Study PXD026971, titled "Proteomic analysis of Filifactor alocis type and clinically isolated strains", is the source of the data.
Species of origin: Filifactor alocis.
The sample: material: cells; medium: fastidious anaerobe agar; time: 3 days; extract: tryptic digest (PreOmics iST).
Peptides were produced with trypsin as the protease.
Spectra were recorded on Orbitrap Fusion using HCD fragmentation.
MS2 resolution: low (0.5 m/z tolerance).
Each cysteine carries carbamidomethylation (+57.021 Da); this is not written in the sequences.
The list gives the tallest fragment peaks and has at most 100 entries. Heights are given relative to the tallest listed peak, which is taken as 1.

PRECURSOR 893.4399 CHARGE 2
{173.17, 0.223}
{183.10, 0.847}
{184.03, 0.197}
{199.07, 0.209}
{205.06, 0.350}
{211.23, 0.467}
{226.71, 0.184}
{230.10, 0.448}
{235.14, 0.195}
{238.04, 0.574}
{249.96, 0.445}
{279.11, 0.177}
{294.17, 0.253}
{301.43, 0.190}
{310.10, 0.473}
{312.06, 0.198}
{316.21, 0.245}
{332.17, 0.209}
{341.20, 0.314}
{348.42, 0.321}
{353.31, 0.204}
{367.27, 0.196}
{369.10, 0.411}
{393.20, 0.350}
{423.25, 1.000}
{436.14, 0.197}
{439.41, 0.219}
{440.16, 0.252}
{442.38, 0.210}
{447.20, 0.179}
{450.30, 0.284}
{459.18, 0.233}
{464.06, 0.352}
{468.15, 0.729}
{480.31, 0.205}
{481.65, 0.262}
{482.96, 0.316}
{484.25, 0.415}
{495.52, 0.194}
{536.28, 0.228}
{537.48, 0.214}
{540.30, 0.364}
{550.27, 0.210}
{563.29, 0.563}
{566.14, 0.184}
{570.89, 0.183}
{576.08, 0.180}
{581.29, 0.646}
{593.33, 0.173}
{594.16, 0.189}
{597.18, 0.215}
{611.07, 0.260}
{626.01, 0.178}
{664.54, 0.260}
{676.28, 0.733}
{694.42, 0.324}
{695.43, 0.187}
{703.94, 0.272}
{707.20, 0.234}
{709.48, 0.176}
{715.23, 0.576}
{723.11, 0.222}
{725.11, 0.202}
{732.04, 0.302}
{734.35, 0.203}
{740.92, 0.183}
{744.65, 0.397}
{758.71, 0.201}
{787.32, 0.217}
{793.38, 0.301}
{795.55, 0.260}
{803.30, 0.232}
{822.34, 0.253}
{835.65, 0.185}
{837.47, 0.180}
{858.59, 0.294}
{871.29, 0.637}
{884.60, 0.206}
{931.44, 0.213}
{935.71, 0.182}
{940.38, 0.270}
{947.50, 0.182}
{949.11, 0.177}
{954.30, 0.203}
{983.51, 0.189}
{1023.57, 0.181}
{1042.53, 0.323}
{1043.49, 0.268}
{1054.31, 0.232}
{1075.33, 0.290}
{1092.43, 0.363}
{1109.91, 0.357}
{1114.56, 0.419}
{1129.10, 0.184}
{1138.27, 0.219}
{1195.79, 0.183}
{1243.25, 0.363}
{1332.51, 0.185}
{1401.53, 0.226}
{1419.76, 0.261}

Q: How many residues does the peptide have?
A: Peptide length = 16 residues.

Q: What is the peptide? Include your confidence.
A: {"GTPIVLIQGYFDNYAD": "99%"}

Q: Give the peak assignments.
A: [(676.28, "b7-H2O"), (468.15, "b5"), (581.29, "b6"), (238.04, "b3-H2O"), (563.29, "b6-H2O"), (369.10, "b4"), (1092.43, "y9"), (205.06, "y2"), (694.42, "b7"), (1042.53, "b10"), (1075.33, "y9-NH3"), (450.30, "b5-H2O"), (1043.49, "b10 isotope"), (822.34, "b8"), (440.16, "a5"), (597.18, "y5"), (884.60, "parent-H2O(2+)"), (695.43, "b7 isotope")]

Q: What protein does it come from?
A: Coenzyme F420:L-glutamate ligase-like domain-containing protein (HMPREF0389_00472, D6GSB5), residues 381 to 396.

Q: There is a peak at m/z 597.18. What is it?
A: At m/z 597.18: y5, corresponding to the last 5 residues (DNYAD), charge 1+.

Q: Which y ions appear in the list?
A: y2, y5 and y9.